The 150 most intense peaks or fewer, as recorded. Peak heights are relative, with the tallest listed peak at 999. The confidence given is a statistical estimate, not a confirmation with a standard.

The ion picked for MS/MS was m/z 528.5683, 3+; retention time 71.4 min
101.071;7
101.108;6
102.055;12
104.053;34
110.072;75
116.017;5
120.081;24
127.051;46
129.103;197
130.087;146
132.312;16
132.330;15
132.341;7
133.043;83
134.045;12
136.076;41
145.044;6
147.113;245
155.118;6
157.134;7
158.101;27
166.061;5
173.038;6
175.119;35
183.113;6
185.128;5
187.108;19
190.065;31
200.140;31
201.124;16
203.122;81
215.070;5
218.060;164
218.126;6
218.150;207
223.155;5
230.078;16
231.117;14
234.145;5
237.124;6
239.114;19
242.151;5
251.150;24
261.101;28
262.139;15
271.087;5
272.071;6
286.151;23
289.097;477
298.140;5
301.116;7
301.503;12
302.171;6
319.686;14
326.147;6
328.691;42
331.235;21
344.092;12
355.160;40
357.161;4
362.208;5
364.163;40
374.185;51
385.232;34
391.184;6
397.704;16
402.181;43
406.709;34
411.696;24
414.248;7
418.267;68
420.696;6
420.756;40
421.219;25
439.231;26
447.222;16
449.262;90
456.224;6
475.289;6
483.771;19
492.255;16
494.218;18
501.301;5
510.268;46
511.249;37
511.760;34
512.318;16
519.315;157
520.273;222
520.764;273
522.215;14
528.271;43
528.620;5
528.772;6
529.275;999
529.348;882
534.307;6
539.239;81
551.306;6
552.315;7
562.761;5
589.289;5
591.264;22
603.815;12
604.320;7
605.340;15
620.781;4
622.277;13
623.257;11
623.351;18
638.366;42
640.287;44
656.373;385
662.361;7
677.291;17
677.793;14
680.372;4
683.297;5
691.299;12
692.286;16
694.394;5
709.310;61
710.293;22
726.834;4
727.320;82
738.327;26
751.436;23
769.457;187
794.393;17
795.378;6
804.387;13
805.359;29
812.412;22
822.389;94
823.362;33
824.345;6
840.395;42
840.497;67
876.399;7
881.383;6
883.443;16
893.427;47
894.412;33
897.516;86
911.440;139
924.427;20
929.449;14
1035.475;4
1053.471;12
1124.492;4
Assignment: MVNDAEK(+58.01)FAEEDK
Posterior probability: 40%
Observed mass: 1582.683 Da
Peak labels:
y_1+: 147.113
y_1-H2O+: 129.103
y_1-NH3+: 130.087
a_2+: 203.122
immonium M: 104.053
y_6+: 738.327
immonium F: 120.081
b_12-H2O++: 710.293
y_5+: 591.264
y_7+: 924.427
y_11++: 677.291
y_2+: 262.139
b_2+: 231.117
y_11++ isotope: 677.793
y_8+: 1053.471
immonium E: 102.055
y_3+: 391.184
immonium K: 101.108
y_9++: 562.761
y_12++: 726.834
y_8-H2O+: 1035.475
y_9+: 1124.492

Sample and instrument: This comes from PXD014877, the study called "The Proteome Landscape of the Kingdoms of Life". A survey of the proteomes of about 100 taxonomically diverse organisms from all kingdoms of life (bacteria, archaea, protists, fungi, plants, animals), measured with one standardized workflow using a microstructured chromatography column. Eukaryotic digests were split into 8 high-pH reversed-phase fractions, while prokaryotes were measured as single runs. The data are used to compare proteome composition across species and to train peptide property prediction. Recorded for this sample: organism: Gallus gallus; fraction: high-pH fraction 7. Digested with trypsin. Recorded with HCD fragmentation (instrument: Q Exactive).